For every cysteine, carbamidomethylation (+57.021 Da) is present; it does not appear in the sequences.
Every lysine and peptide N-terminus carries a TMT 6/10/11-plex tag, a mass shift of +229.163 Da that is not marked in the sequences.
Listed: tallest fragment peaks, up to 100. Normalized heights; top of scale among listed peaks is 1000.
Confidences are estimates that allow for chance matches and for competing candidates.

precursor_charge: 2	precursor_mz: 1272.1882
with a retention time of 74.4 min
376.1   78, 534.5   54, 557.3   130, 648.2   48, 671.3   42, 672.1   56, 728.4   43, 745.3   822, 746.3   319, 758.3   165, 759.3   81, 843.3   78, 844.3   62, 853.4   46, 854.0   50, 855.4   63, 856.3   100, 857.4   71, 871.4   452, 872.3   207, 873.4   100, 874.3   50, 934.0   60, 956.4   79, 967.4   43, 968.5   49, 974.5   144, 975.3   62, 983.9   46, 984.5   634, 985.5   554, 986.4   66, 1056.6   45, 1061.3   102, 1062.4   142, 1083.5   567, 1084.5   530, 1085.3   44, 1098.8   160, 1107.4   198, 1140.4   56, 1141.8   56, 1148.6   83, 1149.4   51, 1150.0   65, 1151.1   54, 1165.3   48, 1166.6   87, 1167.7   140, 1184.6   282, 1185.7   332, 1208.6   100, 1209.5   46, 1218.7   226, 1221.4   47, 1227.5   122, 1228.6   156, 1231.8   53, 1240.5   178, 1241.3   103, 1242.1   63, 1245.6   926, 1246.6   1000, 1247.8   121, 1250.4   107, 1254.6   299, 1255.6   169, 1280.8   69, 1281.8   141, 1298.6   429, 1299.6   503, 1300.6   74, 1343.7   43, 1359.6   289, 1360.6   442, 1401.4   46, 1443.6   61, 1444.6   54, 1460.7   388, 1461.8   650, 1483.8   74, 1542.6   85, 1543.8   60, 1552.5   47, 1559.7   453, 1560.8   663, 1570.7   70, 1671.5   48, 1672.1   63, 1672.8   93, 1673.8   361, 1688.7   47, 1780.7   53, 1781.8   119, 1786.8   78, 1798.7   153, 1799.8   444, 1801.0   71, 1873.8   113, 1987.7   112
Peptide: TPENSLIVTNPSSTQPNSAK [99%]
Molecular formula: C103[13C]8H185N27[15N]2O38
Precursor error: -1.0 ppm
Bond coverage: 15 of 19
Neutral mass: 2542.362 Da
Residues whose order the peaks leave open: T1-E3, N17-A19
Peaks accounted for:
1245.6 → y10
745.3 → y5
984.5 → b7
1083.5 → b8
1559.7 → y13
871.4 → b6
1298.6 → b10
1460.7 → y12
746.3 → y5 M+1
1359.6 → y11
1184.6 → b9
872.3 → b6 M+1
758.3 → b5
1228.6 → y10-NH3
1798.7 → b15
974.5 → y7
1167.7 → b9-NH3
557.3 → b3
1227.5 → y10-H2O
1781.8 → b15-NH3
1061.3 → y8
856.3 → y6-NH3
873.4 → y6
1672.8 → y14
1166.6 → b9-H2O
1542.6 → y13-NH3
1148.6 → y9
759.3 → b5 M+1
376.1 → y1
843.3 → a6
857.4 → y6-NH3 M+1
855.4 → y6-H2O
975.3 → y7 M+1
1443.6 → y12-NH3
1444.6 → y12-NH3 M+1
1149.4 → y9 M+1
874.3 → y6 M+1
648.2 → y4
853.4 → b6-H2O
728.4 → y5-NH3
967.4 → b7-NH3
671.3 → b4

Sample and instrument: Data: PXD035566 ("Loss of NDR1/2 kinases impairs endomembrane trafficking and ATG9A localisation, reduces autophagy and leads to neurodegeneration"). The material is from Mus musculus. The sample: strain: C57BL/6J background; material: hippocampus; time: postnatal day 20; extract: total proteome (phospho-enrichment flow-through), high-pH reversed-phase fraction; tmt mix: 5 control and 5 Ndr1/2 double knockout hippocampi; fraction: high-pH fraction 4. Peptides were generated by digestion with trypsin. The instrument in this experiment was Orbitrap Eclipse; ions were fragmented by CID. MS2 resolution: low (0.5 m/z tolerance).